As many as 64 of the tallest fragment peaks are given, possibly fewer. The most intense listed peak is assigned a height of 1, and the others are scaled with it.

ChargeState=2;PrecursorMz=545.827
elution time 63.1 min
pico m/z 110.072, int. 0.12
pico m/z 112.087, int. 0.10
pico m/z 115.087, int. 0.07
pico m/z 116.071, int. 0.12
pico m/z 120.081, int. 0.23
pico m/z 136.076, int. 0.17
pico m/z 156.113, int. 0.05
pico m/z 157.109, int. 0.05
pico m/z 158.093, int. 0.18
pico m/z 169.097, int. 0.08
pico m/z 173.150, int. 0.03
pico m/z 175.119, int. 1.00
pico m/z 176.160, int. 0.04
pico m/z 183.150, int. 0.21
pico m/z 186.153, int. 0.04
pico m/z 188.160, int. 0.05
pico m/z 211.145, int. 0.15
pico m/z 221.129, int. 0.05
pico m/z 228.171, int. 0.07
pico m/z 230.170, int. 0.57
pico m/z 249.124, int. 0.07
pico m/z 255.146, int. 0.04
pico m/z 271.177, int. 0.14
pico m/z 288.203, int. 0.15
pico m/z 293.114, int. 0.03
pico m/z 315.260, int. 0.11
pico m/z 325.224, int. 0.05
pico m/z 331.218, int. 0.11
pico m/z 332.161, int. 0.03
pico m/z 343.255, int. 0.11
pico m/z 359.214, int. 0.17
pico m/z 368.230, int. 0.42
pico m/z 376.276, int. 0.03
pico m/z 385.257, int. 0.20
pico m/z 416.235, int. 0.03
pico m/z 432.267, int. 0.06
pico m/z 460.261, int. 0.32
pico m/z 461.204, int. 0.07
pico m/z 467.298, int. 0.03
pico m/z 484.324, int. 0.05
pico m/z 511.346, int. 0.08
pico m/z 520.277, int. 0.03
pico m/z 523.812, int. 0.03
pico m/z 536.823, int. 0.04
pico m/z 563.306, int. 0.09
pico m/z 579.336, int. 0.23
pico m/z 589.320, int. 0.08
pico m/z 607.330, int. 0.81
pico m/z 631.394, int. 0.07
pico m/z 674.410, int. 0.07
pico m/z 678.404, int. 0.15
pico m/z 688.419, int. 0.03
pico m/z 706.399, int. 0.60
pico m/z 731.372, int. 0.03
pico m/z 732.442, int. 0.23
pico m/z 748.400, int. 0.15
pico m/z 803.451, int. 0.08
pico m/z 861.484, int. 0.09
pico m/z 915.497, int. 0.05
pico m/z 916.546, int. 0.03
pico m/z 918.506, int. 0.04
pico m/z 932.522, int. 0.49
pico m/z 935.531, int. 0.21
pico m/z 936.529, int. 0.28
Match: [TMT6plex]-ETFVPLR - 0.98
Mods: a TMT 6/10/11-plex tag on the N-terminus; Molecular formula: C48[13C]4H84N11[15N]O13; Calculated monoisotopic mass: 1089.6385 Da; Share of listed intensity explained: 68%; Cleavages seen: 6 of 6; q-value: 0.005; Protein match: Multifunctional fusion protein (P5CDh1, Q8T3P0); Species: Drosophila melanogaster
Assigned peaks: 175.119: y1; 288.203: y2; 385.257: y3; 484.324: y4; 631.394: y5; 732.442: y6; 359.214: b1; 460.261: b2; 607.330: b3; 706.399: b4; 803.451: b5; 157.109: y1-H2O; 158.093: y1-NH3; 271.177: y2-NH3; 368.230: y3-NH3; 467.298: y4-NH3; 589.320: b3-H2O; 331.218: a1; 432.267: a2; 579.336: a3; 678.404: a4; 536.823: p-H2O^2+; 183.150: int(PL-CO); 211.145: int(PL); 221.129: int(TF-CO); 249.124: int(TF); 112.087: Imm-R-NH3; 120.081: Imm-F; 230.170: cleaved tag

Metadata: Taxon: Drosophila melanogaster. Sample conditions: extract: iPOND streptavidin pull-down of EdU-labelled nascent chromatin; multiplexed conditions: EdU pulse and thymidine chase replicates. The protein sample was treated with trypsin for digestion. The spectra were recorded with HCD fragmentation.